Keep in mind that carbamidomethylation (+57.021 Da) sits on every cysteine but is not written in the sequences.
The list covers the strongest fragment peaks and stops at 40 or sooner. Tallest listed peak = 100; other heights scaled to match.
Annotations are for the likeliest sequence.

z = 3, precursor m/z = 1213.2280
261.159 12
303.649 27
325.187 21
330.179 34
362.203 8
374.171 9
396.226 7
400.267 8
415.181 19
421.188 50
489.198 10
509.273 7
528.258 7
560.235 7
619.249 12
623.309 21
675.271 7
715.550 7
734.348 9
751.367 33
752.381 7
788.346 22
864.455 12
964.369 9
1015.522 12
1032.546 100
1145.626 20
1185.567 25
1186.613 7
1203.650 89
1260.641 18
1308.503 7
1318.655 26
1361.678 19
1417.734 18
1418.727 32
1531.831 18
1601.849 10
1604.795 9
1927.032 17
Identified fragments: y3 (362.203), y4 (509.273), y5 (623.309), y6 (751.367), y7 (864.455), y9 (1032.546), y10 (1145.626), y11 (1260.641), y14 (1604.795), b4 (415.181), b5 (528.258), b7 (788.346), b11 (1185.567), y5-NH3 2+ (303.649), y6-NH3 (734.348), y9-NH3 (1015.522), int IME (374.171), int DIME (489.198), int PMFNE (619.249)
Rank 1: ADIDIMEIANVPMFNETEDQTDLPAIQNFNTK, probability 90%
Monoisotopic mass: 3636.6964 Da | Share of listed intensity explained: 48% | Bond coverage: 13 of 31 | Protein's organism: Streptococcus mutans | Measured neutral mass: 3636.662 Da

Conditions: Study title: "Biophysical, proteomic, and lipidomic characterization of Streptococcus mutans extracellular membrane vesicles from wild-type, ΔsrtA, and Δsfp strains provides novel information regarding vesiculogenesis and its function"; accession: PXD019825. This one is from Streptococcus mutans serotype C. Experimental condition: material: cytoplasmic membrane; medium: Terleckyj defined medium; genotype: srtA deletion. Digestion of the proteins employed trypsin. Mass spectrometer used: Q Exactive HF.